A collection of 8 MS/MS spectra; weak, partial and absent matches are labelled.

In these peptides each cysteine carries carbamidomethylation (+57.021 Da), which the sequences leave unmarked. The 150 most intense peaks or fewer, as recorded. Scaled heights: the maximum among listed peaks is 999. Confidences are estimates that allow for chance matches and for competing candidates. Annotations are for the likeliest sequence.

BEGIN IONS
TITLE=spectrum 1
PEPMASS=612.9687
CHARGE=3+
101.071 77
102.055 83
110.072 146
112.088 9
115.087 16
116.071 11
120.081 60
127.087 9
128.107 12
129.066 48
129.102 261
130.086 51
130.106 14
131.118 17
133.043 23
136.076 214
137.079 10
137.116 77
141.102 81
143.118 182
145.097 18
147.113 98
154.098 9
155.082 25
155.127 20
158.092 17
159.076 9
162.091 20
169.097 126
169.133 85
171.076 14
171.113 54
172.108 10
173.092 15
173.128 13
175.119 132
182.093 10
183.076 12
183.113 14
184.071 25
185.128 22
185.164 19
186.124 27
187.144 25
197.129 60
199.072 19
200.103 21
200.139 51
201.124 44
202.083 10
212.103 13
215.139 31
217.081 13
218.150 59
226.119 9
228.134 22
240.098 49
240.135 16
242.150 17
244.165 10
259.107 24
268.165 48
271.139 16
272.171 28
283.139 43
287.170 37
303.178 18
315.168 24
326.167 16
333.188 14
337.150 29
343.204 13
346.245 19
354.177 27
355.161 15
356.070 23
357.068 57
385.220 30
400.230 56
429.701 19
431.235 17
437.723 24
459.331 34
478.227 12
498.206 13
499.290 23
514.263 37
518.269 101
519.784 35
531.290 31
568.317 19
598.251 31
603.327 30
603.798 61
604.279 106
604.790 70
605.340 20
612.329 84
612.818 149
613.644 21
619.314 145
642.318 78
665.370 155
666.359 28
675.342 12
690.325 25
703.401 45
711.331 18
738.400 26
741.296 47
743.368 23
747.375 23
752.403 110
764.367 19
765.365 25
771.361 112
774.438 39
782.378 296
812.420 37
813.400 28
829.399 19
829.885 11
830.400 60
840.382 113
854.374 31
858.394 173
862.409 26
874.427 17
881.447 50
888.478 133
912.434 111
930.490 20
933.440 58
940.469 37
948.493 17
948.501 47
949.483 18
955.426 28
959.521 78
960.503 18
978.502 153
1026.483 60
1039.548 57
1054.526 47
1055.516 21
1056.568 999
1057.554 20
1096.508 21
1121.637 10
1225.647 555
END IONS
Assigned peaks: 175.119 -> y1 +R, 303.178 -> y2 +Q, 431.235 -> y3 +Q, 518.269 -> y4 +S, 619.314 -> y5 +T, 782.378 -> y6 +Y, 881.447 -> y7 +V, 978.502 -> y8 +P, 385.220 -> b3 +RLD, 514.263 -> b4 +E, 642.318 -> b5 +Q, 771.361 -> b6 +E, 858.394 -> b7 +S, 429.701 -> b7++, 478.227 -> b8++ +P, 1054.526 -> b9 +V, 158.092 -> y1-NH3, 764.367 -> y6-H2O, 127.087 -> b2-NH3++, 743.368 -> a6, 830.400 -> a7, 101.071 -> imm(Q), 102.055 -> imm(E), 112.088 -> imm(R-NH3), 136.076 -> imm(Y), 137.079 -> imm(Y) M+1, 765.365 -> y6-H2O M+1
Likeliest peptide: RLDEQESPVYTSQQR selected as M+1
Certainty: almost certain

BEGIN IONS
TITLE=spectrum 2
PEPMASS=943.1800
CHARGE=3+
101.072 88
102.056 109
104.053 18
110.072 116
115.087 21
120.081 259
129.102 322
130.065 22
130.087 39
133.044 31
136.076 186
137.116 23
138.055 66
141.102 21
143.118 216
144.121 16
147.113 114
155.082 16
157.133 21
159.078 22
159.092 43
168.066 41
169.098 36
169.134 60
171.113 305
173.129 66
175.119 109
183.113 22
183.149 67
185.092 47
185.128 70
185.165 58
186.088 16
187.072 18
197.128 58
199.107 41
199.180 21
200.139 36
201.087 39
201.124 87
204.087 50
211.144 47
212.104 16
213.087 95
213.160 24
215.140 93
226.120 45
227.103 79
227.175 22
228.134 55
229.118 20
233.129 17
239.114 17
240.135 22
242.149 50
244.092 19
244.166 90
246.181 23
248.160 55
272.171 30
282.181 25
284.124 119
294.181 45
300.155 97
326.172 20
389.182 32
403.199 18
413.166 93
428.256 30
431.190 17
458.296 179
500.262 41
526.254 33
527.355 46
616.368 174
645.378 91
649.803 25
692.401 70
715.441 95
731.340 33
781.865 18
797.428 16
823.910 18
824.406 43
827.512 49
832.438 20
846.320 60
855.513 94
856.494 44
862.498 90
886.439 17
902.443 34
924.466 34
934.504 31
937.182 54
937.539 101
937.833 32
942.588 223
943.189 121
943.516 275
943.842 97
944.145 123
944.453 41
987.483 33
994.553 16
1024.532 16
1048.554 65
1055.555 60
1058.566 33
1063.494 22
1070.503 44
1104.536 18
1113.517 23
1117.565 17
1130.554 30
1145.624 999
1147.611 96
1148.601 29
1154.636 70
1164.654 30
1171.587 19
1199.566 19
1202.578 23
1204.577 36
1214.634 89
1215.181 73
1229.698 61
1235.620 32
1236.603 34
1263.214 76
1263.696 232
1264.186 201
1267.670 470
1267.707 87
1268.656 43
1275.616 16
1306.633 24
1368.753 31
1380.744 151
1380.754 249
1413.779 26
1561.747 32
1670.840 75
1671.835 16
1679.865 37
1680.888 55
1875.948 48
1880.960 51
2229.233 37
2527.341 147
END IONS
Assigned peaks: 147.113 -> y1 +K, 248.160 -> y2 +T, 458.296 -> y4 +PI, 616.368 -> y6 +GT, 715.441 -> y7 +V, 862.498 -> y8 +F, 1048.554 -> y10 +DA, 1145.624 -> y11 +P, 1670.840 -> y16, 171.113 -> b2 +VA, 300.155 -> b3 +E, 1154.636 -> b11, 1055.555 -> b20++, 129.102 -> y1-H2O, 130.087 -> y1-NH3, 143.118 -> a2, 284.124 -> int. PDA, 294.181 -> int. PPV, 326.172 -> int. LPD, 413.166 -> int. PDAE, 431.190 -> int. PDAF, 526.254 -> int. PDAEL, 102.056 -> imm(E), 110.072 -> imm(H), 120.081 -> imm(F), 144.121 -> a2 M+1, 1671.835 -> y16 M+1
Likeliest peptide: VAEPPVITHPLPDAELPDAFVGTPITK selected as M+3
Certainty: highly likely

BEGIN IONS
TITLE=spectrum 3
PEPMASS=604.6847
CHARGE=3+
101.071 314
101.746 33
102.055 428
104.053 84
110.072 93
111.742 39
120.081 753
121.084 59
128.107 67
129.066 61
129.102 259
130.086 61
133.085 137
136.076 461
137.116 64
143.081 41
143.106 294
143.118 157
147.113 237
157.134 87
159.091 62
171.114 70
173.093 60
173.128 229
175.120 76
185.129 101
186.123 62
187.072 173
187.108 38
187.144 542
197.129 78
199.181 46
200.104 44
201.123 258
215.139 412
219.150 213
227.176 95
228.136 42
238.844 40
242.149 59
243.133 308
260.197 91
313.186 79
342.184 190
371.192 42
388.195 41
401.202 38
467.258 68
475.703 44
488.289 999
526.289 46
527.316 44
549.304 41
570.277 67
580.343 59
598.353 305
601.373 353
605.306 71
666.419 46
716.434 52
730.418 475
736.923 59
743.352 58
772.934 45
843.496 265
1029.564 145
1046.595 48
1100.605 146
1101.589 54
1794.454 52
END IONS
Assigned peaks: 147.113 -> y1 +K, 260.197 -> y2 +L, 488.289 -> y4 +PM, 601.373 -> y5 +L, 730.418 -> y6 +E, 843.496 -> y7 +L, 1029.564 -> y9 +GE, 1100.605 -> y10 +A, 215.139 -> b2 +TL, 527.316 -> b5 +LAQ, 598.353 -> b6 +A, 129.102 -> y1-H2O, 130.086 -> y1-NH3, 197.129 -> b2-H2O, 580.343 -> b6-H2O, 187.144 -> a2, 129.066 -> int. AG, 157.134 -> int. LA-CO, 185.129 -> int. LA, 187.072 -> int. GE, 199.181 -> int. LL-CO, 200.104 -> int. AQ, 227.176 -> int. LL, 242.149 -> int. IAG, 243.133 -> int. EL, 313.186 -> int. LAQ, 342.184 -> int. LPM, 371.192 -> int. IAGE, 101.071 -> imm(Q), 102.055 -> imm(E), 104.053 -> imm(M)
Likeliest peptide: TLLAQAIAGELELPMLK selected as M+1
Certainty: almost certain

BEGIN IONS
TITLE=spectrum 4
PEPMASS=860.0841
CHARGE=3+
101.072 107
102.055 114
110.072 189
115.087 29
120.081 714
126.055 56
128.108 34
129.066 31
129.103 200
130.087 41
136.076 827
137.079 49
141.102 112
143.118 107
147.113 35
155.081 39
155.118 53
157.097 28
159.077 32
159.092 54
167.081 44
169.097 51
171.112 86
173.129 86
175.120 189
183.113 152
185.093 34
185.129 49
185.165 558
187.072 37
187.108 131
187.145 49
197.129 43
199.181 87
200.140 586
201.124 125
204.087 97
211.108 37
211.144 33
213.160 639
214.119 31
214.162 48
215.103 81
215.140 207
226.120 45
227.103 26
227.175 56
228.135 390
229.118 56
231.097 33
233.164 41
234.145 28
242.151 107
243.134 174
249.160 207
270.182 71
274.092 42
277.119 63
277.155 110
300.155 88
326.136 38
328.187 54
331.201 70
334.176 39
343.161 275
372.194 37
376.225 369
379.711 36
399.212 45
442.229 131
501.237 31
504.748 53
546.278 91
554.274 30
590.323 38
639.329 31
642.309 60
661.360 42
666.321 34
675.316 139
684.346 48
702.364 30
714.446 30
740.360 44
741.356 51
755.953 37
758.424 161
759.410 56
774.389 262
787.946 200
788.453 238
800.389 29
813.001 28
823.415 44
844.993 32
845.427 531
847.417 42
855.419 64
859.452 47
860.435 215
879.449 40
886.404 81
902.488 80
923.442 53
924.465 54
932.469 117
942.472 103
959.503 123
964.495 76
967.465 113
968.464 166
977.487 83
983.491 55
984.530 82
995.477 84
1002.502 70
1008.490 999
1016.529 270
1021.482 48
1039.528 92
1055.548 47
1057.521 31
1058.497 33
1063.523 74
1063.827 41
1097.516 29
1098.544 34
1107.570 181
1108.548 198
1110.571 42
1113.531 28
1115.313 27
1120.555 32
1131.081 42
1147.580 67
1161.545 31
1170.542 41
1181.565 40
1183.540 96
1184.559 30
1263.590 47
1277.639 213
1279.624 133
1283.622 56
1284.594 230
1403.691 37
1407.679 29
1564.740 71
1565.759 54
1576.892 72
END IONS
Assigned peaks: no ion series assigned
Likeliest peptide: none found

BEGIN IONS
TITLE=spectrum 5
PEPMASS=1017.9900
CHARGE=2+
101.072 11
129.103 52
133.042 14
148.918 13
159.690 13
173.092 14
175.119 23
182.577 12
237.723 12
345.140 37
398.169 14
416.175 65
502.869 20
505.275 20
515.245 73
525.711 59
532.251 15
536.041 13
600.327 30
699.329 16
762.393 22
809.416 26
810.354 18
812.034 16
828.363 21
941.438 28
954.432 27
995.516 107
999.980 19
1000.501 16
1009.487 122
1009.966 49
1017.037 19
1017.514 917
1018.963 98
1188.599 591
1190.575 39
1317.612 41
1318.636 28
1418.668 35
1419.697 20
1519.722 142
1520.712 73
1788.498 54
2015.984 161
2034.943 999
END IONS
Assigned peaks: 175.119 -> y1 +R, 505.275 -> y5, 1188.599 -> y13, 1317.612 -> y14 +E, 1418.668 -> y15 +T, 1519.722 -> y16 +T, 345.140 -> b4, 416.175 -> b5 +A, 515.245 -> b6 +V, 398.169 -> b5-H2O, 699.329 -> b8-H2O, 828.363 -> b9-H2O, 101.072 -> a2, 1520.712 -> y16 M+1
Likeliest peptide: AGDTAVTTEPAGTNTAATAASR selected as M+1
Certainty: highly likely

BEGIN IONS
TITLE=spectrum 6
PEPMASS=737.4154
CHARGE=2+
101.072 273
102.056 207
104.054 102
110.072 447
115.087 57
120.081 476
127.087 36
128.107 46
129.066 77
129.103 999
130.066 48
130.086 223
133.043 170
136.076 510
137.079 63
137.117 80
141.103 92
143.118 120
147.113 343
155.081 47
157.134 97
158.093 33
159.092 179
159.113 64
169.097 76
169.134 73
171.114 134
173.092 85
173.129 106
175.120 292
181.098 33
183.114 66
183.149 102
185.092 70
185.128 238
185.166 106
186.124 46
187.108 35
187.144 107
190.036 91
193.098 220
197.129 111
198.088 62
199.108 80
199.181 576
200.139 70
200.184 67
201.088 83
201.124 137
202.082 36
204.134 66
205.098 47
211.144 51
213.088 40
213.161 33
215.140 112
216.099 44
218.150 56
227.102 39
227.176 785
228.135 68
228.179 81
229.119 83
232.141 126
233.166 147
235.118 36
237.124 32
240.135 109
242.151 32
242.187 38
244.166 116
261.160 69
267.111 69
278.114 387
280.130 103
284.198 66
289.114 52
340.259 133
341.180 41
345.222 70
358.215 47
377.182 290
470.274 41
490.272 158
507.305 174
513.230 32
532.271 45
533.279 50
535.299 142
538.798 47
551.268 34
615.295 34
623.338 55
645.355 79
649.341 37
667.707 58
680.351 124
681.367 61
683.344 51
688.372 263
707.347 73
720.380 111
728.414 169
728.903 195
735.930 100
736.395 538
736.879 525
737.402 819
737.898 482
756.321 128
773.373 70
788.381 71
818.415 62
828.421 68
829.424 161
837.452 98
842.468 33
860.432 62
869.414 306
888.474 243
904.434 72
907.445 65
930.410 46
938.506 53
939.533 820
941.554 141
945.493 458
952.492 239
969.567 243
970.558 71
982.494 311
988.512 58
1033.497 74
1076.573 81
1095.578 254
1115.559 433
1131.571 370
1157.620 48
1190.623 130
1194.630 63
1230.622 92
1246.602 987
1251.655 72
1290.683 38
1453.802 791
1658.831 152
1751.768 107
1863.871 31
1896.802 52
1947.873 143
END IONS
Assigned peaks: 939.533 -> y9, 470.274 -> y9++, 538.798 -> y10++ +H, 1190.623 -> y11 +N, 185.128 -> b2 +AI, 284.198 -> b3 +V, 535.299 -> b5 +NH, 645.355 -> b13++, 157.134 -> a2, 507.305 -> a5, 728.414 -> precursor-H2O++, 728.903 -> precursor-NH3++, 104.054 -> imm(M), 110.072 -> imm(H)
Likeliest peptide: AIVNHPSAALMALR(+10)
Certainty: about even

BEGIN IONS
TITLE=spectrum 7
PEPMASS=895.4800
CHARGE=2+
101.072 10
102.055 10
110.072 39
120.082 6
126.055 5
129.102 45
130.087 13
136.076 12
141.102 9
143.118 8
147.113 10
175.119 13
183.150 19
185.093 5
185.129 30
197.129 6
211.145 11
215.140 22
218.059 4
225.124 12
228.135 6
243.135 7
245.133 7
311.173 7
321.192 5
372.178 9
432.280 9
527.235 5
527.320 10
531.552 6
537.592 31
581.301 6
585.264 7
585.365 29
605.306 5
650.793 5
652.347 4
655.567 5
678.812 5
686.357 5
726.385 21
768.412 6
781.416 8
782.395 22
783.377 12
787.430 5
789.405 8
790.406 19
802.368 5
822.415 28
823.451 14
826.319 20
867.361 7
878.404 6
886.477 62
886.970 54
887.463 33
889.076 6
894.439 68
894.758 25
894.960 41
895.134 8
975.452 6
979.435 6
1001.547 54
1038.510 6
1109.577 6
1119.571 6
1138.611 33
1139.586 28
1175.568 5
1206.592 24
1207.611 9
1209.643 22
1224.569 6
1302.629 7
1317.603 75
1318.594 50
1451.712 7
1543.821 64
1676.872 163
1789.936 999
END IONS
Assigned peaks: 185.129 -> y1 +R(+10), 585.365 -> y5, 1001.547 -> y9, 1138.611 -> y10 +H, 1209.643 -> y11 +A, 726.385 -> y13++ +NQ, 790.406 -> y14++ +Q, 1676.872 -> y15 +P, 211.145 -> b2 +LP, 581.301 -> b5 +QNQ, 652.347 -> b6 +A, 789.405 -> b7 +H, 781.416 -> y14-H2O++, 321.192 -> b3-H2O, 183.150 -> a2, 886.477 -> precursor-H2O++, 101.072 -> imm(Q), 110.072 -> imm(H), 886.970 -> precursor-H2O++ M+1
Likeliest peptide: LPQNQAHSTLDSTLVR(+10)
Certainty: almost certain

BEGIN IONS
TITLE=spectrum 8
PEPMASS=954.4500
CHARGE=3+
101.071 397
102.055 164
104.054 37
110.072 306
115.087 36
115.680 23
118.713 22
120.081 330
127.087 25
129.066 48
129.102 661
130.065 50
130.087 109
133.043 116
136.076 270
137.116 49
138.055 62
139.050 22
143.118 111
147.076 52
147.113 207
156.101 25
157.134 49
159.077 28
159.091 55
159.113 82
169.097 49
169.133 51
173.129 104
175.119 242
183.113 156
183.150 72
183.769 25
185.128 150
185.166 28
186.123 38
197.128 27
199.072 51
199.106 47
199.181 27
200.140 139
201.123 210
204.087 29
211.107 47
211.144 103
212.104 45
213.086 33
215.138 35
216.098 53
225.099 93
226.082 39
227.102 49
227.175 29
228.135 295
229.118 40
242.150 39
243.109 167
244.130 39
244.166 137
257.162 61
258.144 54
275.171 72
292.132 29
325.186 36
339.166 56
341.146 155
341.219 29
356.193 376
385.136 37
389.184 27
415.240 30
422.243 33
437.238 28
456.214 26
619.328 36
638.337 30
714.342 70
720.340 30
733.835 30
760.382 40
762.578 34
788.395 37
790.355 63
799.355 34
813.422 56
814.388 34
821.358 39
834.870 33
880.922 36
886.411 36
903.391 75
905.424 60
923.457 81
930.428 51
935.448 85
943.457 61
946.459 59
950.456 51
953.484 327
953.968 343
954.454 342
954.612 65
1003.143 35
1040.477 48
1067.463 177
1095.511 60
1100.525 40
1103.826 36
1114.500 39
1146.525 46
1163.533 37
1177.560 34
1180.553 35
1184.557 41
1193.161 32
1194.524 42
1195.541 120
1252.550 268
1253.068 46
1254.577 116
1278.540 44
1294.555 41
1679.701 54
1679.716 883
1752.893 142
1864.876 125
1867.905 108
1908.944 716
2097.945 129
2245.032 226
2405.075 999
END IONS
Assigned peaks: 147.113 -> y1 +K, 275.171 -> y2 +Q, 422.243 -> y3 +F, 1752.893 -> y16, 1867.905 -> y17 +D, 2097.945 -> y19 +DD, 2245.032 -> y20 +F, 2405.075 -> y21 +C, 1252.550 -> y22++ +V, 228.135 -> b2 +LN, 356.193 -> b3 +Q, 129.102 -> y1-H2O, 130.087 -> y1-NH3, 257.162 -> y2-H2O, 258.144 -> y2-NH3, 619.328 -> y5-H2O, 760.382 -> y13-H2O++, 1040.477 -> y19-H2O++, 1114.500 -> y20-NH3++, 1194.524 -> y21-NH3++, 211.107 -> b2-NH3, 339.166 -> b3-NH3, 1146.525 -> b21-H2O++, 200.140 -> a2, 216.098 -> int. GAS, 101.071 -> imm(Q), 120.081 -> imm(F), 133.043 -> imm(C(cam))
Likeliest peptide: LNQVCFDDDGASSSQDRLTLSQFQK selected as M+2
Certainty: highly likely

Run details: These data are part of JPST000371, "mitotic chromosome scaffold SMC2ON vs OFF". Taxon: Gallus gallus. Mitotic chromosome scaffolds isolated from SILAC-labelled cells with SMC2 on or off, mixed, digested and analysed by LC-MS/MS with HCD on an LTQ Orbitrap Velos. Cleaved with trypsin. Mass spectrometer used: LTQ Orbitrap Velos.